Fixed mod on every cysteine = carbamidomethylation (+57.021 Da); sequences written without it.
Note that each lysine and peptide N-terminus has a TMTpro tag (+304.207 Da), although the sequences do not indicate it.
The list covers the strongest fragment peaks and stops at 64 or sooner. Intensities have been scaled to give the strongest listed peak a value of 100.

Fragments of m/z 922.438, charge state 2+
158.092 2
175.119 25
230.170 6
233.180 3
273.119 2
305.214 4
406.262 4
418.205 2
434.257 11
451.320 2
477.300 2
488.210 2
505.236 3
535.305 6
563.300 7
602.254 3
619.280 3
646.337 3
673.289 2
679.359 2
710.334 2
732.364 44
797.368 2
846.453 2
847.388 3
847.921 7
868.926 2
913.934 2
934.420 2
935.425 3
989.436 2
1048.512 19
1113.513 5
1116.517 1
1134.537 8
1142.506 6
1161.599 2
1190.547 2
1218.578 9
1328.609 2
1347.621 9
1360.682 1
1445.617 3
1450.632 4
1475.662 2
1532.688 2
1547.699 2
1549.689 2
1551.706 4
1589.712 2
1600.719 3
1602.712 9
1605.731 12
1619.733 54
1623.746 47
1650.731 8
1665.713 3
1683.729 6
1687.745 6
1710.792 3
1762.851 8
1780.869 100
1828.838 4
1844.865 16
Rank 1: EEM[Oxidation]SLSDLNSQDR (0.99)
Elemental formula: C67[13C]7H123N19[15N]2O31S
Calculated mass: 1842.8590 Da
Backbone bonds with an ion: 11 of 12
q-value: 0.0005
Protein's organism: Homo sapiens
Interpreted peaks: y1-NH3 = 158.092, y1 = 175.119, y2-NH3 = 273.119, cleaved tag = 305.214, a1 = 406.262, y3 = 418.205, b1 = 434.257, y4-NH3 = 488.210, y4 = 505.236, a2 = 535.305, b2 = 563.300, y5-NH3 = 602.254, y5 = 619.280, b3-CH4SO = 646.337, b3 = 710.334, y6 = 732.364, b4 = 797.368, b5-CH4SO = 846.453, y7 = 847.388, y8 = 934.420, b7-CH4SO = 1048.512, y10 = 1134.537, b8-CH4SO = 1161.599

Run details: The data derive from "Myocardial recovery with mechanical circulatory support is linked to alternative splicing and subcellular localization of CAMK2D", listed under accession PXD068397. Taxon: Homo sapiens. Digest: trypsin. For these measurements the instrument was Q Exactive HF-X. Charge deconvolution was applied to those fragments whose charge was readable.